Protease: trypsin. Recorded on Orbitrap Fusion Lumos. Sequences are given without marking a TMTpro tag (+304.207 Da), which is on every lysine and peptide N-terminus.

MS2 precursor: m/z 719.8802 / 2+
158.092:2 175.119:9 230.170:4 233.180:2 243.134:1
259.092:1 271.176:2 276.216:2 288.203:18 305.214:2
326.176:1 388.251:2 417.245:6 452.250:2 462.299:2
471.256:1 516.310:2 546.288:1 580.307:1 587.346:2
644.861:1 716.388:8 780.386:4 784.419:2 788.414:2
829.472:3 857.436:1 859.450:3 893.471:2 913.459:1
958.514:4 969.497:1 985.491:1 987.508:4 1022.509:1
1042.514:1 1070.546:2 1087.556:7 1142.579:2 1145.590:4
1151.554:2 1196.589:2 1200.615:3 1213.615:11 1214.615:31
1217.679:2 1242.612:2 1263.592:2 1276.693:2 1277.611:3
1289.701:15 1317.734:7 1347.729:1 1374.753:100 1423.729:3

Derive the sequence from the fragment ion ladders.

Charge 2+ and m/z 719.8802 put the neutral mass of the precursor at 1437.746 Da.

y ions, from the C-terminus, starting at water plus a proton (19.018):
y1 175.119: +156.101 = R
y2 288.203: +113.084 = L/I
y3 417.245: +129.042 = E
y4 546.288: +129.043 = E
y6 788.414: +242.126 = a gap that could be E + L/I
y7 859.450: +71.036 = A
y8 987.508: +128.058 = Q
Beyond the last y ion, up to the whole peptide (MH+): 451.25 = M(+15.99) with the terminal +304.21

The b ladder begins at 1.007 (a proton) and is read from the N-terminus:
b1 452.250: +451.243 = M(+15.99) with the terminal +304.21
b2 580.307: +128.057 = Q
b4 780.386: +200.079 = a gap that could be A + E, or C + P
b5 893.471: +113.085 = L/I
b6 1022.509: +129.038 = E
b7 1151.554: +129.045 = E
Last b -> MH+ - H2O (whole peptide): 269.19 = a gap that could be L/I + R

Across the two ladders, b 780.386 to the complement of y 788.414: 129.04 = E

The peptide in the match is M[+15.9949]QAEIEELR, at 1437.746 Da by calculation. Telling L from I takes more than these masses.

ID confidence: confident
Fragment matches: y1 = 175.119, y2 = 288.203, y3 = 417.245, y4 = 546.288, y6 = 788.414, y7 = 859.450, y8 = 987.508, b1 = 452.250, b2 = 580.307, b4 = 780.386, b5 = 893.471, b6 = 1022.509, b7 = 1151.554, y1-NH3 = 158.092, y2-NH3 = 271.176, y8-H2O = 969.497, b2-CH4SO = 516.310, b3-CH4SO = 587.346, b4-CH4SO = 716.388, b5-CH4SO = 829.472, b6-CH4SO = 958.514, b7-CH4SO = 1087.556, intact tag = 305.214